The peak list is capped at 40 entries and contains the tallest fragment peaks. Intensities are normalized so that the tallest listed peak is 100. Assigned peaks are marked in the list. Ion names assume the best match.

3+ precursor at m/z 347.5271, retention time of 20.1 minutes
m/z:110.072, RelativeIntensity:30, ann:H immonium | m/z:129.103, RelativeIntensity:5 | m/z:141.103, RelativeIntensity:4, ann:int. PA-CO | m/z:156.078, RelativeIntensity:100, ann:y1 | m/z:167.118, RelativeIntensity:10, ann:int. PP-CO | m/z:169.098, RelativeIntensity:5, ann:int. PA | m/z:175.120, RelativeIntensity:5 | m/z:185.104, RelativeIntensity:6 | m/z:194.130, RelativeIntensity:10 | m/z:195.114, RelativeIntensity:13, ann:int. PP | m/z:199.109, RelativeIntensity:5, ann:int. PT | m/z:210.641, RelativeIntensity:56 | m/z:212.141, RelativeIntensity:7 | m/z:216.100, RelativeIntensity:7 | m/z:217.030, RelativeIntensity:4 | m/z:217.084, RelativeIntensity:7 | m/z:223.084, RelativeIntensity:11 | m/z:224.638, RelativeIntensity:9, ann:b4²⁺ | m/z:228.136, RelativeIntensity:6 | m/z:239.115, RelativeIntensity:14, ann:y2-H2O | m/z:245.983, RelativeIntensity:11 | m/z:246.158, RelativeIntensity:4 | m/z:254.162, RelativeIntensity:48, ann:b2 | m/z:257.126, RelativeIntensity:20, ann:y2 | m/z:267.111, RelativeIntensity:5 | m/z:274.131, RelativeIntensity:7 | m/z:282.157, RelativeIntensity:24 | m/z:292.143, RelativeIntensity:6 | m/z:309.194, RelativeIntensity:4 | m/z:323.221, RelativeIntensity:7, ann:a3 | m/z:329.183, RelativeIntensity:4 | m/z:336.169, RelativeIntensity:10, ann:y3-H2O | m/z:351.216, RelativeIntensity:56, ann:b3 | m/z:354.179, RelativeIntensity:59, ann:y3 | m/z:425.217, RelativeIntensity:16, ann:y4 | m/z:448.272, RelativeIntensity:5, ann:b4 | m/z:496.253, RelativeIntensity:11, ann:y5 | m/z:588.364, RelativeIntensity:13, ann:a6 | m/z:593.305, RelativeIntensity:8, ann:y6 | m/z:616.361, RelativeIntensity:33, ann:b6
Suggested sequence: PRPPPAAPTH
How sure: confident
Competing matches: none found
Modified residues: none
Chemical formula: C47H73N15O12
Theoretical neutral mass: 1039.5563 Da
Mass error: +3.0 ppm
Source protein: Copine-5 (CPNE5, Q9HCH3)
Precursor neutral mass: 1039.559 Da
Order taken from the database: P1-R2

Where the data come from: Biological source: Homo sapiens. Fragmentation by HCD.